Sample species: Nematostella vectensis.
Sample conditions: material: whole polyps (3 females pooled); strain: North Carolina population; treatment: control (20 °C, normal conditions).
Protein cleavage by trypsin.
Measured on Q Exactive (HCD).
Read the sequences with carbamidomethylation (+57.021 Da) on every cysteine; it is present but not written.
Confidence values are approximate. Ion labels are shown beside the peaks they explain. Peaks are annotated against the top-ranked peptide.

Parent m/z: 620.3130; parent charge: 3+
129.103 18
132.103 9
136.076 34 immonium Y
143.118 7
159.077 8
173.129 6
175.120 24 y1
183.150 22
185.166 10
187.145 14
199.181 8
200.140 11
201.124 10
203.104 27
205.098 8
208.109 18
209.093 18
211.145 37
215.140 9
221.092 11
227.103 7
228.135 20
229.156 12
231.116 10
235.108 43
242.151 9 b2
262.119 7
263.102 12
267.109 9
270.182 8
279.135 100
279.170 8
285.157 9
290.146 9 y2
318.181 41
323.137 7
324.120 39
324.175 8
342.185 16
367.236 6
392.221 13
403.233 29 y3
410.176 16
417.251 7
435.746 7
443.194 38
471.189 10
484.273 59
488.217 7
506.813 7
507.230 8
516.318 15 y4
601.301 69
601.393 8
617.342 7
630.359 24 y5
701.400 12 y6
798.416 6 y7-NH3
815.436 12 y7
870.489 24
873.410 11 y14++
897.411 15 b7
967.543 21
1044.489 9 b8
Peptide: LQEHPEYFNANILDR
Reliability: near certain, 99%
Modifications: none | Formula: C83H123N23O26 | Theoretical neutral mass: 1857.9010 Da | Mass error: +8.7 ppm | Intensity explained: 19% | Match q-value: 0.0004 | Organism: Nematostella vectensis | Peptide ends: one end was not made by the enzyme | Order not fixed by the main ion series: E3-Y7